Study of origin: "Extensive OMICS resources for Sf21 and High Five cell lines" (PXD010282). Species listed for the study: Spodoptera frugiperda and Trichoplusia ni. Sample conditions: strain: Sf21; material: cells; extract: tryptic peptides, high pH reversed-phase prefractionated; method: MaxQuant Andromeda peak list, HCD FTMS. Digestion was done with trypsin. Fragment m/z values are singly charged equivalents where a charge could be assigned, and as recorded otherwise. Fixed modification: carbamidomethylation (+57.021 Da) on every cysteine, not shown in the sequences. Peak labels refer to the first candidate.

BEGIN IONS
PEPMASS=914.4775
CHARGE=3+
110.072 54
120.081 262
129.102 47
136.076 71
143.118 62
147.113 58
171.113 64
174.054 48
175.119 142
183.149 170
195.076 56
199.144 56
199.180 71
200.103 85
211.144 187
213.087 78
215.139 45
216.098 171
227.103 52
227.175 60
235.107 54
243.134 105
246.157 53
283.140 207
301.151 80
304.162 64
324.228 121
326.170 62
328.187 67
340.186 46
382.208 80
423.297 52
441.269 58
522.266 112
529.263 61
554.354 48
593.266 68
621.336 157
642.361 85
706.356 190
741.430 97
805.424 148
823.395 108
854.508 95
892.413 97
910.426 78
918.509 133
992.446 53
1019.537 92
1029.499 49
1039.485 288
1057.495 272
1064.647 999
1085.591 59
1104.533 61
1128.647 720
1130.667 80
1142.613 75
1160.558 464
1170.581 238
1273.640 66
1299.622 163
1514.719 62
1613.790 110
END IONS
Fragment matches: Imm-H (110.072), Imm-F (120.081), a2 (143.118), b2 (171.113), y1 (175.119), int. PL-CO (183.149), int. VV (199.144), int. LL-CO (199.180), int. PL (211.144), int. LE-CO (215.139), int. TN (216.098), int. LL (227.175), int. SF (235.107), int. LE (243.134), y2 (246.157), int. PLL (324.228), int. VPLL (423.297), b5 (522.266), y5 (593.266), b6 (621.336), y6-CH4SO (642.361), y6 (706.356), y7-CH4SO (741.430), y7 (805.424), b8 (823.395), y8-CH4SO (854.508), b9-H2O (892.413), b9 (910.426), y8 (918.509), a10 (1029.499), b10-H2O (1039.485), b10 (1057.495), y10-CH4SO (1064.647), y10 (1128.647), b11 (1170.581), b12 (1299.622), b14 (1514.719), b15 (1613.790)
Best candidate: AVVDHVSDSFLETNVPLLVLM(ox)EAAR (very high)
Modified residues: oxidation on M21
Theoretical neutral mass: 2740.4106 Da
Precursor mass error: +0.0 ppm
Observed mass: 2740.411 Da
Residues whose order the peaks leave open: A1-V2, V3-H5, S7-D8, T13-N14, P16-L17, M21-A23